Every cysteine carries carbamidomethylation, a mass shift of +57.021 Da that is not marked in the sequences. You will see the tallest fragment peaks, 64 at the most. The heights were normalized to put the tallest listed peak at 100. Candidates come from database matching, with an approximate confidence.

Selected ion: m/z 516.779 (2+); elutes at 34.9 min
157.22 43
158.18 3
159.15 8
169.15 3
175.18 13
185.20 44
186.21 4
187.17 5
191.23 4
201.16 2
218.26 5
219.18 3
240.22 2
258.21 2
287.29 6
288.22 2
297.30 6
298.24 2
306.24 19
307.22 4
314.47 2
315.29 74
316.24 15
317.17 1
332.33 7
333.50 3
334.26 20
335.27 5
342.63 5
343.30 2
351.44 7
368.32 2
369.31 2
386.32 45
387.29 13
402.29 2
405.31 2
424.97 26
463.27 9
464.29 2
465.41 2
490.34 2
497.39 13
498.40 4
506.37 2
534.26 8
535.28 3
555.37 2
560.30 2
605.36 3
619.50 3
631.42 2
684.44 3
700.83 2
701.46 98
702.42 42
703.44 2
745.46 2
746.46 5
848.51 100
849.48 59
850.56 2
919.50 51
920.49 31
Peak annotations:
218.26	y2
315.29	y3
386.32	y4
701.46	y6
848.51	y7
424.97	y7^2
919.50	y8
185.20	b2
332.33	b3
297.30	y3-H2O
368.32	y4-H2O
369.31	y4-NH3
497.39	y5-H2O
684.44	y6-NH3
157.22	a2
490.34	a4
159.15	immonium W
387.29	y4 isotope
702.42	y6 isotope
849.48	y7 isotope
920.49	y8 isotope
Ranking: {"LAFWEAPAK": 0.99}
PTMs: none | Share of listed intensity explained: 78% | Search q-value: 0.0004

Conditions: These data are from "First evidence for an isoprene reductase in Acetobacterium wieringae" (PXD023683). The sample: organism: enrichment culture (Acetobacterium wieringae and Comamonas sp.); material: cells; medium: H2/bicarbonate minimal medium; treatment: isoprene; time: 10 days. Protease for the digest: trypsin. Fragmentation by HCD; spectra measured on Orbitrap Fusion Lumos. Fragment tolerance: 0.5 m/z.